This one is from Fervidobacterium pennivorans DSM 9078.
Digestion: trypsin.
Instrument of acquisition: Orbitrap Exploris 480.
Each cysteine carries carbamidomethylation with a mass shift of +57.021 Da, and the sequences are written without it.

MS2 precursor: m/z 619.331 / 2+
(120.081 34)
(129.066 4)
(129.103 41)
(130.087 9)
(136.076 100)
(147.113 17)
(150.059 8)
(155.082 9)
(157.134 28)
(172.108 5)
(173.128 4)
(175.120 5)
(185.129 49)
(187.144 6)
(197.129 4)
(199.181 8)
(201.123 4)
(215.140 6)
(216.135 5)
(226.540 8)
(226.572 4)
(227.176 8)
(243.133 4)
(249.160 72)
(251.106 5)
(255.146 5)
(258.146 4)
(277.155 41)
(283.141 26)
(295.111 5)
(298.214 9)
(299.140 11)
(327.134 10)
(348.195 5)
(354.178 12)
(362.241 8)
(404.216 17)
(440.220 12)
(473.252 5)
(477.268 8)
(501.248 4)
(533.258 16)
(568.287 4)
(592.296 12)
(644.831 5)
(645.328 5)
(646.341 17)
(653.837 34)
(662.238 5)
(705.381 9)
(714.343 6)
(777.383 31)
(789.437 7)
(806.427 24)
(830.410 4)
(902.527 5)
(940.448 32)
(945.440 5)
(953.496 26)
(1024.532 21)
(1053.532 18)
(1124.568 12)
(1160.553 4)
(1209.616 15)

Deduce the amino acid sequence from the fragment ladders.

The 2+ precursor at m/z 619.331 corresponds to a neutral mass of 1236.647 Da.

Reading the y ions from the C-terminus, with water plus a proton (19.018) as the start:
y1 147.113: +128.095 = K
y? 404.216: +257.103 = a gap consistent with A + W, or C(+57.02) + P, or E + Q
y? 533.258: +129.042 = E
y? 646.341: +113.083 = L/I
y? 777.383: +131.042 = M
y? 940.448: +163.065 = Y
y? 1053.532: +113.084 = L/I
y? 1124.568: +71.036 = A
Spacing between the final y ion and MH+: 113.09 = L/I

b fragments, read from the N-terminus, starting with one proton (1.007):
b2 185.129: +184.122 = a gap consistent with A + L/I
b3 298.214: +113.085 = L/I

Partial sequence: LALYMLE<gap 257.103>K. Mass does not tell L from I, so L stands for either.

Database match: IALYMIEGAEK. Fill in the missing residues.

- GAE: calculated 257.101, observed 257.103
The whole peptide comes to 1236.642 Da, against 1236.647 measured.

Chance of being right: 99%
Explained peaks:
129.103 y1-H2O
130.087 y1-NH3
136.076 Imm-Y
147.113 y1
157.134 a2
185.129 b2
258.146 y2-H2O
298.214 b3
348.195 internal ALY
404.216 y4
533.258 y5
646.341 y6
777.383 y7
940.448 y8
1053.532 y9
1124.568 y10